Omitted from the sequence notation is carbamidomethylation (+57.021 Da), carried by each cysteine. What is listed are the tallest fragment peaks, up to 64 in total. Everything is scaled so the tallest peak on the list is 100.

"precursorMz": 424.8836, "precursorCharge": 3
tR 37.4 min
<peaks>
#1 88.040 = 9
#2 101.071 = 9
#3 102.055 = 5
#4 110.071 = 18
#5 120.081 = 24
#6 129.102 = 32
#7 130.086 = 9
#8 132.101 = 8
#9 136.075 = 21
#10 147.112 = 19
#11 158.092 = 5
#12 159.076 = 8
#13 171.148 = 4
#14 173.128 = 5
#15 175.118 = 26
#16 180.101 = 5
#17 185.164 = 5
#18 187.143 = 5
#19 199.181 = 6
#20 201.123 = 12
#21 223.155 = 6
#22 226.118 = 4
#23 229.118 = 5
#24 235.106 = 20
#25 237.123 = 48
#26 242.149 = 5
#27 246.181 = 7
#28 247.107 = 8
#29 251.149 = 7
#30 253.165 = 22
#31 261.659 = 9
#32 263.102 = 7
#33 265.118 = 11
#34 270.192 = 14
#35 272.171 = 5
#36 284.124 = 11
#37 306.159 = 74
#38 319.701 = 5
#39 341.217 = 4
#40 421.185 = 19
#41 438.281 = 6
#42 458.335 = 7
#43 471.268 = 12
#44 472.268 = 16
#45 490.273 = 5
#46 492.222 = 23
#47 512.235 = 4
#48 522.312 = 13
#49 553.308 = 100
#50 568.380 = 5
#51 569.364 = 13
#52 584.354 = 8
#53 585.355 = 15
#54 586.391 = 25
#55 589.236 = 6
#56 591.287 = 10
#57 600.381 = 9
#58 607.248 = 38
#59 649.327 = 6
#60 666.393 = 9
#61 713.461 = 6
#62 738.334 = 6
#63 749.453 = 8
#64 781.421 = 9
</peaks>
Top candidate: IRPADIDADMR
How sure: 99%
Modified residues: none
Formula: C52H89N17O18S
Mass error: -0.2 ppm
Matched intensity: 42%
Bonds covered: 8 of 10
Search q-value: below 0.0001
Measured neutral mass: 1271.629 Da
Order not fixed by the main ion series: I1-R2, P3-A4
Assignments: 88.040 = imm. D | 158.092 = y1-NH3 | 175.118 = y1 | 253.165 = b2-NH3 | 270.192 = b2 | 284.124 = int PAD | 306.159 = y2 | 421.185 = y3 | 438.281 = b4 | 492.222 = y4 | 512.235 = int PADID | 553.308 = b5 | 589.236 = y5-H2O | 607.248 = y5 | 666.393 = b6 | 781.421 = b7

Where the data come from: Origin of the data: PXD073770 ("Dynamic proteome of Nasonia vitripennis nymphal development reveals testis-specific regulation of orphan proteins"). The specimen is from Nasonia vitripennis. Proteolysis: trypsin. Analysis was carried out on Q Exactive HF.